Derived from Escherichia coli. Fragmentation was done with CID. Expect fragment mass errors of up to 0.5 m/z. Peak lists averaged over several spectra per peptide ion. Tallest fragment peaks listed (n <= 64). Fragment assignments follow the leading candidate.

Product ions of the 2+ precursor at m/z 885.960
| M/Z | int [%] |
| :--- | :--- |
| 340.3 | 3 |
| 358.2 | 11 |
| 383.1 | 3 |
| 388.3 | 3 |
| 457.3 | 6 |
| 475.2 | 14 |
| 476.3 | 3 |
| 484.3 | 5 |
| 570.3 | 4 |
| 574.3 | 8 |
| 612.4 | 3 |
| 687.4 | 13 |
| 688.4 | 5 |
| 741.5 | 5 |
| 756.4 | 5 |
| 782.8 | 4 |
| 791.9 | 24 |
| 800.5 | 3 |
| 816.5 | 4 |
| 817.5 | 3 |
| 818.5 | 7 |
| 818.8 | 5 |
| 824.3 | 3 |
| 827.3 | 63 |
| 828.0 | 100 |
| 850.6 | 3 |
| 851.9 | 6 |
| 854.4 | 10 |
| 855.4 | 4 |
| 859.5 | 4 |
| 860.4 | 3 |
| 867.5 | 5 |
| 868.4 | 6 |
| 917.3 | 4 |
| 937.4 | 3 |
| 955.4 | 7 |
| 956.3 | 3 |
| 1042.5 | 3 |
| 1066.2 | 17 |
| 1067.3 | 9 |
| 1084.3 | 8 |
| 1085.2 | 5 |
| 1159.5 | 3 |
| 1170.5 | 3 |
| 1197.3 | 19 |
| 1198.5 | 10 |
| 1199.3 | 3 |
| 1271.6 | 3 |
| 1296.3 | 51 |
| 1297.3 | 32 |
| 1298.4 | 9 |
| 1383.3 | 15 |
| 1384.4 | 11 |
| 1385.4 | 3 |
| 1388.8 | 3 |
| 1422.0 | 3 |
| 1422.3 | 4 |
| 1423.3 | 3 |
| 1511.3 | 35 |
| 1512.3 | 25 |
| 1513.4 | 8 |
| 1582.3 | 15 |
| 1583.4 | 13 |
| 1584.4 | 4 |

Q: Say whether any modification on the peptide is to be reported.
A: Yes. Modification entry: cyclisation to pyroglutamate on Q1.

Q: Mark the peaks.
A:
383.1 b4
475.2 y6
476.3 y6 M+1
574.3 y7
687.4 y8
688.4 y8 M+1
854.4 b8
855.4 b8 M+1
917.3 y10
937.4 b9-18
955.4 b9
956.3 b9 M+1
1066.2 b10-18
1084.3 b10
1085.2 b10 M+1
1159.5 y12
1197.3 b11
1198.5 b11 M+1
1296.3 b12
1297.3 b12 M+1
1383.3 b13
1384.4 b13 M+1
1511.3 b15
1512.3 b15 M+1
1582.3 b16
1583.4 b16 M+1

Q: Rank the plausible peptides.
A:
  Q(-17.03)ASITQELTEIVSGAAAV (99%)